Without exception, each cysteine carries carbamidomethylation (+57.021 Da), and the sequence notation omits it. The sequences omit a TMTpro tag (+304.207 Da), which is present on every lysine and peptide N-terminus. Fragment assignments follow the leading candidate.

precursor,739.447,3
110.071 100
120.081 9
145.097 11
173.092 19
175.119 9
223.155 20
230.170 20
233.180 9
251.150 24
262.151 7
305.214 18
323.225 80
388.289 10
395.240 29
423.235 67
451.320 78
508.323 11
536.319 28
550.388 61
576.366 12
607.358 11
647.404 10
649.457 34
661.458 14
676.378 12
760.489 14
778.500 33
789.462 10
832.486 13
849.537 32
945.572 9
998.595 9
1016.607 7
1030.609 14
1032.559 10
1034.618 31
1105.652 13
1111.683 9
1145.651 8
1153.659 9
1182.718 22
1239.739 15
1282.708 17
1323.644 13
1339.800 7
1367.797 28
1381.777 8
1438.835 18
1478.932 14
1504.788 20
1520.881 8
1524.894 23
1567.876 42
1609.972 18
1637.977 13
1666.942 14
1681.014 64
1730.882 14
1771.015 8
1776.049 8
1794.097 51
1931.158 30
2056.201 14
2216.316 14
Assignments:
110.07 imm H
223.16 int. LH-CO
251.15 int. LH
305.21 intact tag
451.32 y1
550.39 y2
649.46 y3
760.49 y4-H2O
778.50 y4
849.54 y5
998.60 b7
1016.61 y7-H2O
1034.62 y7
1105.65 y8
1111.68 b8
1182.72 b9
1239.74 b10
1339.80 a11
1367.80 b11
1438.84 b12
1567.88 b13
1666.94 b14
2216.32 prec
Best hit: TALHIASLAGQAEVVK
Chance of being right: 99%
Not ruled out: n/a
Share of listed intensity explained: 46%; Cleavages seen: 9 of 15; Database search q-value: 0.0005; Order not shown by the fragments: T1-S7

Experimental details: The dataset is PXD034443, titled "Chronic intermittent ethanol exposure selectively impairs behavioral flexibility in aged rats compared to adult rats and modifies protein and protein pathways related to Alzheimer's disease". Organism(s): Rattus norvegicus. Sample conditions: material: hippocampus; time: young adult (8 weeks old at start); tmt mix: ethanol gavage and water gavage rats; fraction: 11. Enzyme: trypsin. Recorded on Q Exactive HF.